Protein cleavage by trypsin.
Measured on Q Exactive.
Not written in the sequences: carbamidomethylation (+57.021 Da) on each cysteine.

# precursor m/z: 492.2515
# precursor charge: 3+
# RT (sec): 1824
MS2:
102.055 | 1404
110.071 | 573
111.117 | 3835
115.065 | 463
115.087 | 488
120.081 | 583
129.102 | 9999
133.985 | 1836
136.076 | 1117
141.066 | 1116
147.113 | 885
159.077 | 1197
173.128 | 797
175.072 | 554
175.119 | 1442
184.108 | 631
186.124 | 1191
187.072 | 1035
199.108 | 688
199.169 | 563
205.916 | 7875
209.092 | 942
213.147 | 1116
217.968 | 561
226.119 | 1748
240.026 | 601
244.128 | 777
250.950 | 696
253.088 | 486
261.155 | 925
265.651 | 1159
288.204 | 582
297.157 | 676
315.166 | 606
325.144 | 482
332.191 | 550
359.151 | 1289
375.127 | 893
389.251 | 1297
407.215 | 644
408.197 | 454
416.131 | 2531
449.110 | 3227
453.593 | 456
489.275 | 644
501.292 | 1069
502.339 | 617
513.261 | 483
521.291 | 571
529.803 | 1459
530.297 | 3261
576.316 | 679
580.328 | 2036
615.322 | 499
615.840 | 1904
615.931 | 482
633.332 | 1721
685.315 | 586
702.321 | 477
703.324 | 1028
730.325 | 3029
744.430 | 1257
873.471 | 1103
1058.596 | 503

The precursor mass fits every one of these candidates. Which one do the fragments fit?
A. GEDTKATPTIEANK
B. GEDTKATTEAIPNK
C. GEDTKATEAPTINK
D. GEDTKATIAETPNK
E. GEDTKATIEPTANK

The peptide is GEDTKATIEPTANK (E).

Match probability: 0.99
Labelled peaks: immonium E (102.055); y1-H2O (129.102); y1 (147.113); a2 (159.077); b2 (187.072); y2-NH3 (244.128); y2 (261.155); y5 2+ (265.651); y3-NH3 (315.166); y3 (332.191); y5-NH3 (513.261); y5 (530.297); b7-H2O (685.315); b7 (703.324); y8 (873.471)